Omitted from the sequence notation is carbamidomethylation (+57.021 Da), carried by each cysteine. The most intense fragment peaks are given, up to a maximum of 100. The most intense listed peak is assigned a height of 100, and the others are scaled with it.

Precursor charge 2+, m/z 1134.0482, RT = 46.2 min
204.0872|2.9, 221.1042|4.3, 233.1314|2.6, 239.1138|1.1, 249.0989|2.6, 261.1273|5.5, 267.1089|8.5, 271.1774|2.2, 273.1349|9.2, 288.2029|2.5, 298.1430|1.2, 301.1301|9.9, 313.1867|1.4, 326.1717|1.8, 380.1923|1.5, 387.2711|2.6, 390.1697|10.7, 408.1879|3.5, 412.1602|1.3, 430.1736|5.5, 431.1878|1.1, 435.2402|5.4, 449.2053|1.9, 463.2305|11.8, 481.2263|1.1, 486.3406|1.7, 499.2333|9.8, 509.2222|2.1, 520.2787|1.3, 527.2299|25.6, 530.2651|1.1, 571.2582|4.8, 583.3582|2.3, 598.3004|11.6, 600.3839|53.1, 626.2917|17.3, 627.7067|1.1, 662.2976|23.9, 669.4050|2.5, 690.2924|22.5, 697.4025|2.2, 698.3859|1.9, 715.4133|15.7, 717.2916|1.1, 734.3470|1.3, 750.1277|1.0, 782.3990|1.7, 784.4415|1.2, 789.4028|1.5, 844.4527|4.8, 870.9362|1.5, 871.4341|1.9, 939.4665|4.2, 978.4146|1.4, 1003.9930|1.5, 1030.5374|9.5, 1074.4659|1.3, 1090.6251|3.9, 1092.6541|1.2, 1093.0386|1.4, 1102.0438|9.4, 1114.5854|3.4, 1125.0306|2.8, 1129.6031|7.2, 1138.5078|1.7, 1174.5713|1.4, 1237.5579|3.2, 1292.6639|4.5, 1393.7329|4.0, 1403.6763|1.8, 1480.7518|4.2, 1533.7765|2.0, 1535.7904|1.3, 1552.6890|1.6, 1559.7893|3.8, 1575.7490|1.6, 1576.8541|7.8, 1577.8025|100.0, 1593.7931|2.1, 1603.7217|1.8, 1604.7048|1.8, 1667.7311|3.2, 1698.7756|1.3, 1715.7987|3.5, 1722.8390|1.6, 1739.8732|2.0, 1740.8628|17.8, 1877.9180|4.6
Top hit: M[Oxidation]LEHYPSTYVWEN[Deamidated]NVVIR
Assignment confidence: almost certain, 98%
Also possible: nothing close
Modifications: oxidation on M1 and deamidation on N13
Formula: C103H151N25O31S
Calculated monoisotopic mass: 2266.0729 Da
Matched intensity: 82%
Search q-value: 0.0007
Source protein: Acidic juvenile hormone-suppressible protein 1 (LOC113516266, A0ABM3N002)
Location: 188-205
Species: Galleria mellonella
Peak identities:
233.1314 a2
239.1138 internal EH-CO
249.0989 internal EH-H2O
261.1273 b2
267.1089 internal EH
271.1774 y2-NH3
273.1349 internal HY-CO
288.2029 y2
301.1301 internal HY
313.1867 internal NVV
326.1717 b3-CH4SO
380.1923 internal LEH
387.2711 y3
390.1697 b3
412.1602 internal EHY-H2O
430.1736 internal EHY
449.2053 internal YPST
463.2305 b4-CH4SO
486.3406 y4
499.2333 a4
509.2222 b4-H2O
527.2299 b4
583.3582 y5-NH3
600.3839 y5
626.2917 b5-CH4SO
662.2976 a5
690.2924 b5
698.3859 y6-NH3
715.4133 y6
789.4028 y13^2
844.4527 y7
870.9362 y14^2
871.4341 y14^2 isotope
939.4665 y15^2
1003.9930 y16^2
1030.5374 y8
1102.0438 prec-CH4SO^2
1125.0306 prec-H2O^2
1129.6031 y9
1237.5579 b10
1292.6639 y10
1480.7518 y12
1552.6890 b12
1559.7893 y13-H2O
1577.8025 y13
1722.8390 y14-H2O
1740.8628 y14
1877.9180 y15

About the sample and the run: This one is from Galleria mellonella. Sample conditions: material: saliva; time: larva; medium: beeswax. Proteins were cut into peptides with trypsin. These spectra were measured on Q Exactive HF.